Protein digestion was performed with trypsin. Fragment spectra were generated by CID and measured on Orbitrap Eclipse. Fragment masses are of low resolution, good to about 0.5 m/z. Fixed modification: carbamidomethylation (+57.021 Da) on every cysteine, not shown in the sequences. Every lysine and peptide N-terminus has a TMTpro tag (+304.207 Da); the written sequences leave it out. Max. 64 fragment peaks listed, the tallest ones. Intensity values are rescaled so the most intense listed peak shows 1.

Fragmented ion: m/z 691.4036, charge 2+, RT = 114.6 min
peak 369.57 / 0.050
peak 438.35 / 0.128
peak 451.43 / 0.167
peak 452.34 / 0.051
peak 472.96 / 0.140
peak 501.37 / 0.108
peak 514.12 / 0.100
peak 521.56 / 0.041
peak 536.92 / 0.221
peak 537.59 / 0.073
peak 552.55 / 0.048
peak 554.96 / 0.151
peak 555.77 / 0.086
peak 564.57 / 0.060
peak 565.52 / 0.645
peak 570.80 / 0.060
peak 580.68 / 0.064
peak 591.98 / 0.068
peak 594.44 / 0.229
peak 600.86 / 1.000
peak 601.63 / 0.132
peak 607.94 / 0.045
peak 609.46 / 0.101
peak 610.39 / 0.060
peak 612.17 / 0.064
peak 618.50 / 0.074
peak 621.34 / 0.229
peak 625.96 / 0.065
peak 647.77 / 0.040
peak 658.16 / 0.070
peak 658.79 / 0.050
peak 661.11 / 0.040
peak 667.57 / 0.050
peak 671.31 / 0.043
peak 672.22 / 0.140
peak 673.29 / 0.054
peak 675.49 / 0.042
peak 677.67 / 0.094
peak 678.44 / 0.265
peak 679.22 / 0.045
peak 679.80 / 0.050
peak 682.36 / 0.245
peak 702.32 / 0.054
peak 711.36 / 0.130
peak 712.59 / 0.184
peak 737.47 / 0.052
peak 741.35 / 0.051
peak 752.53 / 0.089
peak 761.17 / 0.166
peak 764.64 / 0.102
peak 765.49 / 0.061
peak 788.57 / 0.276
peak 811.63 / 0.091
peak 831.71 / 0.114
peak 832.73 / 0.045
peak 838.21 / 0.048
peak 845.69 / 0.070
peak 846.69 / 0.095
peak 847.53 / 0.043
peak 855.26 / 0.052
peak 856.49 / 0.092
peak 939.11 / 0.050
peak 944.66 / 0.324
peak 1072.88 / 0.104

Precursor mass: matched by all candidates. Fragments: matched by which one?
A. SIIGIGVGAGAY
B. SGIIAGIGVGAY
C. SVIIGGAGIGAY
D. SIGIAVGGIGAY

Pick A, SIIGIGVGAGAY.

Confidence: very high, 99%
Fragment assignments: b7 at 944.66; b5 at 788.57; precursor-H2O++ at 682.36; y7 at 594.44; y5 at 438.35; b9 at 1072.88; y9 at 764.64; b3 at 618.50; b6 at 845.69; y9 13C at 765.49; b4 at 675.49